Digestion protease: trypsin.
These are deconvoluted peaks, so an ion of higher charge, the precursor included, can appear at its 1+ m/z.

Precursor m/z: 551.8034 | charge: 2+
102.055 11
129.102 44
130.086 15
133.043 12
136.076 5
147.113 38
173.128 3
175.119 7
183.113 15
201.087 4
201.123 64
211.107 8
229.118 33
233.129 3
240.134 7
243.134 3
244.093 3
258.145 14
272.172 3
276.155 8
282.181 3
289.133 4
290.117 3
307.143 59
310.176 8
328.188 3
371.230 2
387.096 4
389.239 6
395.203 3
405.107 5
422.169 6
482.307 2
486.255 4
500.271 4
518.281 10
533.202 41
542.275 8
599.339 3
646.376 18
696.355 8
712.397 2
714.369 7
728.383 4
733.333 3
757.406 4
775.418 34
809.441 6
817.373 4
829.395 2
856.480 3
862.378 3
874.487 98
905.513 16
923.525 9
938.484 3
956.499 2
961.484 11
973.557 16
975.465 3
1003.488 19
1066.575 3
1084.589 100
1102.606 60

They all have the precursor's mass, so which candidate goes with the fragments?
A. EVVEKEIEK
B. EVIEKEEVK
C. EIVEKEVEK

A: EVVEKEIEK. Ion matches (b and y): 12 for A, 7 for B and 7 for C.

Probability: 0.99
Annotation: 102.055 (a1), 129.102 (y1-H2O), 130.086 (y1-NH3), 147.113 (y1), 201.123 (a2), 211.107 (b2-H2O), 229.118 (b2), 243.134 (EI internal), 258.145 (y2-H2O), 276.155 (y2), 310.176 (b3-H2O), 328.188 (b3), 371.230 (y3-H2O), 389.239 (y3), 486.255 (VEKE internal), 500.271 (y4-H2O), 518.281 (y4), 646.376 (y5), 696.355 (b6-H2O), 714.369 (b6), 757.406 (y6-H2O), 775.418 (y6), 809.441 (b7-H2O), 856.480 (y7-H2O), 874.487 (y7), 938.484 (b8-H2O), 956.499 (b8), 973.557 (y8)